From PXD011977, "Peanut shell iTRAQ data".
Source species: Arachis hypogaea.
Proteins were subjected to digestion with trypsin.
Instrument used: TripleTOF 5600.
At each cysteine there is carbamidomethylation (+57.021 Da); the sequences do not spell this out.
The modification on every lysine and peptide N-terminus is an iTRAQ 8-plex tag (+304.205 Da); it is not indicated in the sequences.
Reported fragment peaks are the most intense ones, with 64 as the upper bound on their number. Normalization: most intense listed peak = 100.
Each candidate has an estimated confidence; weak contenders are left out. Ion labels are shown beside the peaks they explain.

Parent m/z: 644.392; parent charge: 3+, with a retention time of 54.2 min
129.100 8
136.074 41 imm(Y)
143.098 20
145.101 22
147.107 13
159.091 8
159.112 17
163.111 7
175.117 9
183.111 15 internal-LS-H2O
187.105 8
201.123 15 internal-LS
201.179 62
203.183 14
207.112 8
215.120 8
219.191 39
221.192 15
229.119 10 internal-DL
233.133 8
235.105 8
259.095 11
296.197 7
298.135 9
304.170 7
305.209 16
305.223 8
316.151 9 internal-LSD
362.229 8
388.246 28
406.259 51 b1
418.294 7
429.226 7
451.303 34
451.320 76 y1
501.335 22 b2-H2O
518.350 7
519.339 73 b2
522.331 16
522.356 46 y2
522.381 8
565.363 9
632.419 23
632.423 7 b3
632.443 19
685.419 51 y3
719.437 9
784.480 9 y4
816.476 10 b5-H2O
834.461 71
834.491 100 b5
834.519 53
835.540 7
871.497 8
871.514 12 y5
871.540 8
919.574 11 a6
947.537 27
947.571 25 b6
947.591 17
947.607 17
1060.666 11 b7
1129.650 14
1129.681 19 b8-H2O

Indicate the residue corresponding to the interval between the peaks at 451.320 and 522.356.
The separation is 71.036, consistent with alanine (A) at residue mass 71.037.

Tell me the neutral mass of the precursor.
Subtract 1.00728 from the m/z and multiply the result by 3: 1930.154 Da.

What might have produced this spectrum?
1. TILSDLISVYAK | confident

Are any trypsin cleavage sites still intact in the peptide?
Zero.